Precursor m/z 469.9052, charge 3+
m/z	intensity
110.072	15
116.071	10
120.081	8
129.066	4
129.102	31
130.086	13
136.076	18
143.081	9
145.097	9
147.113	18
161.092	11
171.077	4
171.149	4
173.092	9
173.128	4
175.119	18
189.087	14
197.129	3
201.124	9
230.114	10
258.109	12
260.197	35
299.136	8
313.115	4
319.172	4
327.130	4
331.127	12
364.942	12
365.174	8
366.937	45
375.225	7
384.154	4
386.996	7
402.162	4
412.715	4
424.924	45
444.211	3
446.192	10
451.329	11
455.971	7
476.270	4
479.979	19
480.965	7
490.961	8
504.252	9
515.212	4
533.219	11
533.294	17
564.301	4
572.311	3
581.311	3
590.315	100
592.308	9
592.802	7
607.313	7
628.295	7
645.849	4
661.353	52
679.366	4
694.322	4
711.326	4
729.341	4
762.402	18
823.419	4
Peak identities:
- internal AG, 129.07
- y1-H2O, 129.10
- y1-NH3, 130.09
- internal TA-CO, 145.10
- y1, 147.11
- a2, 161.09
- b2-H2O, 171.08
- internal TA, 173.09
- internal SL-CO, 173.13
- b2, 189.09
- internal SL, 201.12
- internal TQ, 230.11
- internal QE, 258.11
- y2, 260.20
- b3-H2O, 299.14
- internal GGTD, 331.13
- y3, 375.23
- b4, 446.19
- y4, 476.27
- b5-H2O, 515.21
- b5, 533.22
- y5, 533.29
- y6-H2O, 572.31
- y6, 590.32
- b6-H2O, 628.30
- y7, 661.35
- b7-H2O, 729.34
- y8, 762.40
ID: STQESLTAGGTDLK - secure
Modifications: none; Molecular formula: C57H98N16O25; Calculated mass: 1406.6889 Da; Error: +3.5 ppm; Explained intensity: 56%; Cleavages seen: 11 of 13; Source protein: Leucine-rich repeat-containing protein 41 (LRRC41, Q15345); Location: 326-339; Organism: Homo sapiens; Neutral mass: 1406.694 Da

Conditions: Species: Homo sapiens. The digestion used trypsin. Method used for fragmentation: HCD.